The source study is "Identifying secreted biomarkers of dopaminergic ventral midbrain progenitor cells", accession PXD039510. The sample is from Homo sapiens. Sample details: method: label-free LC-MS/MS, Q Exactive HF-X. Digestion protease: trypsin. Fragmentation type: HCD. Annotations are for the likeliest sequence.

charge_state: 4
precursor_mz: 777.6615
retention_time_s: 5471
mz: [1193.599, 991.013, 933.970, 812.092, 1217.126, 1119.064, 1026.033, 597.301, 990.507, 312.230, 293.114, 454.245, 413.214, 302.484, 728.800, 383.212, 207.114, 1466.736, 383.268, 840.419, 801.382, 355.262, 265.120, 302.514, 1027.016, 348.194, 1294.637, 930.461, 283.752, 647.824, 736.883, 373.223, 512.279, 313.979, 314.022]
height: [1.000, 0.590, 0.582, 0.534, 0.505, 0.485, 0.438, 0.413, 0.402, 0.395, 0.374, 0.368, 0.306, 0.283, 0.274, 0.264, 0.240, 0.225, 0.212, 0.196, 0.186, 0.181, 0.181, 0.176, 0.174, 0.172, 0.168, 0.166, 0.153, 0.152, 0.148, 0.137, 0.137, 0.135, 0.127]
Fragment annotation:
  413.214 y3 +HEK
  207.114 y3²⁺
  512.279 y4 +V
  840.419 y7 +AQE
  1193.599 y10 +PQQ
  597.301 y10²⁺
  1294.637 y11 +T
  647.824 y11²⁺
  1466.736 y13 +TA
  933.970 y17²⁺
  990.507 y18²⁺ +I
  1026.033 y19²⁺ +A
  1119.064 y20²⁺ +W
  1217.126 y22²⁺ +PV
  312.230 b3 +VVL
  383.268 b4 +A
  265.120 internal-YE-CO
  293.114 internal-YE
  348.194 internal-LAY
  383.212 internal-PVW
  454.245 internal-PVWA
  991.013 y18²⁺ isotope
Call: VVLAYEPVWAIGTGK(cam)TATPQQAQEVHEK
Probability correct: 35%
Other possibilities: none of these (65%)
Observed mass: 3106.617 Da